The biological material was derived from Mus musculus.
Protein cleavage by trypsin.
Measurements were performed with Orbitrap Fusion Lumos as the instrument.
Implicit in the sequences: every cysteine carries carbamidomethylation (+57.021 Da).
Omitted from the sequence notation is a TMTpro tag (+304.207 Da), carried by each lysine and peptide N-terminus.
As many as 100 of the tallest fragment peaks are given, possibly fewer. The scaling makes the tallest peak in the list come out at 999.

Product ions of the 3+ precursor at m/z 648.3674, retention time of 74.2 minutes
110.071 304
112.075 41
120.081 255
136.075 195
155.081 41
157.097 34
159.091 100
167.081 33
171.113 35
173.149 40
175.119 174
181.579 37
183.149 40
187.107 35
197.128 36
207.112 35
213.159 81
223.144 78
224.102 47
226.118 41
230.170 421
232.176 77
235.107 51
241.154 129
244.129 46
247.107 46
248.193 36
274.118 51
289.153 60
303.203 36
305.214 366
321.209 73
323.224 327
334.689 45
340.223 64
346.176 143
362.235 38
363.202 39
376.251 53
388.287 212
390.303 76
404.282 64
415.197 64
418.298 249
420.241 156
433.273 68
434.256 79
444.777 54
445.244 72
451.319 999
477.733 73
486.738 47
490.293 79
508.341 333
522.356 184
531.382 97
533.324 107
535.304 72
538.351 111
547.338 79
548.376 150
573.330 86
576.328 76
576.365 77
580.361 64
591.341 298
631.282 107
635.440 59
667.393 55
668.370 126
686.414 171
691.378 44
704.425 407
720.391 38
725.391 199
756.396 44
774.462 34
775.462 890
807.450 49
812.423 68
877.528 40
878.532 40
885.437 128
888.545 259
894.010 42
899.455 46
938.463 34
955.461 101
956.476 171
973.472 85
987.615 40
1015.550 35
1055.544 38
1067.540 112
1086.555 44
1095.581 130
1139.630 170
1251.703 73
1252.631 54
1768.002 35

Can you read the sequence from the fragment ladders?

The neutral mass is 1942.080 Da for the 3+ precursor at m/z 648.3674.

y ladder as read from the C-terminus, with water plus a proton (19.018) as the base:
y1 451.319: +432.301 = K(+304.21)
y2 508.341: +57.022 = G
y3 668.370: +160.029 = C(+57.02)
y4 725.391: +57.021 = G
y5 812.423: +87.032 = S
y6 899.455: +87.032 = S
y7 956.476: +57.021 = G
y8 1055.544: +99.068 = V
The gap from the last y ion to the whole peptide (MH+) is 887.54, which corresponds to a gap, not read here

b ladder, starting at 1.007 for a proton, read from the N-terminus:
b1 362.235: +361.228 = G with the terminal +304.21
b2 490.293: +128.058 = Q
b3 591.341: +101.048 = T
b4 704.425: +113.084 = L/I
b5 775.462: +71.037 = A
b6 888.545: +113.083 = L/I
b7 987.615: +99.070 = V

It matches GQTLALVGSSGCGK, which is 1942.080 Da by calculation. Telling L from I takes more than these masses.

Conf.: very high, 99%
Marked peaks:
451.319  y1 +K
508.341  y2 +G
668.370  y3 +C
334.689  y3(2+)
725.391  y4 +G
363.202  y4(2+)
812.423  y5 +S
899.455  y6 +S
956.476  y7 +G
1055.544  y8 +V
362.235  b1 +G
490.293  b2 +Q
591.341  b3 +T
704.425  b4 +L
775.462  b5 +A
888.545  b6 +L
987.615  b7 +V
938.463  y7-H2O
573.330  b3-H2O
686.414  b4-H2O
226.118  internal VGS-H2O
244.129  internal VGS
305.214  whole tag